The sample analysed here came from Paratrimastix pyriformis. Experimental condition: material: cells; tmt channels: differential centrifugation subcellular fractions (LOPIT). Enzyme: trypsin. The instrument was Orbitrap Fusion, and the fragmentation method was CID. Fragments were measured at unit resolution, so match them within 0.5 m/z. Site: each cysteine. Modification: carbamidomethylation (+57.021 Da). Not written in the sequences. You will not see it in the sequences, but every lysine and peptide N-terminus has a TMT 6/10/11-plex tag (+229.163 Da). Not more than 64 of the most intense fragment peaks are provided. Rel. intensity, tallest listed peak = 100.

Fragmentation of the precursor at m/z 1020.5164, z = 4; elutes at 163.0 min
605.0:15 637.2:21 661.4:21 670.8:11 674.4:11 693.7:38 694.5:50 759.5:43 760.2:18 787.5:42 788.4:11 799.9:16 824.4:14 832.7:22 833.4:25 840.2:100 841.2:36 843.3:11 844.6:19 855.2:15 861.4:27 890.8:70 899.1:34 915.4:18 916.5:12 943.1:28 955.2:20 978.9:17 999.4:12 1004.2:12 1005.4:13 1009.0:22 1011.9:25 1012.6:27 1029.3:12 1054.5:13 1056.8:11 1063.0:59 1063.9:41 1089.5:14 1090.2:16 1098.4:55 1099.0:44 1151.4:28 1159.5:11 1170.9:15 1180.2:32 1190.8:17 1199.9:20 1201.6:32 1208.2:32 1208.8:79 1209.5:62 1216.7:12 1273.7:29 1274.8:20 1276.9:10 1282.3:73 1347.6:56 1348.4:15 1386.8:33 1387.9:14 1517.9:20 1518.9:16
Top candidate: AEEDIGAGDQ[+0.9840]GIMFGYATNETPELMPLSHLLATK
Match confidence: 0.90
Theoretical neutral mass: 4078.0321 Da | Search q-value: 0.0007 | Protein match: S-adenosylmethionine synthase (PAPYR_3833, A0ABQ8UNS9) | Position in protein: 117-150 | Residues the ladder does not order: A1-D4, G8-Q10, G15-Y16, N19-E20, P22-M25, P26-L30, L31-K34
Ion assignments: 840.2 y13^2+, 1208.8 y9, 890.8 y14^2+, 1063.0 y17^2+, 1347.6 y22^2+, 1098.4 y18^2+, 787.5 b5, 1386.8 b12, 1208.2 y20^2+, 1273.7 b11, 661.4 y4, 1517.9 b13, 1274.8 b11 13C, 955.2 y15^2+ or y24^3+, 844.6 b6, 915.4 b7, 978.9 b17^2+, 1190.8 y9-H2O, 1518.9 b13 13C, 605.0 y9^2+, 855.2 y21^3+, 1387.9 b12 13C, 916.5 b7 13C, 1216.7 b10, 1029.3 b18^2+, 674.4 b4, 788.4 b5 13C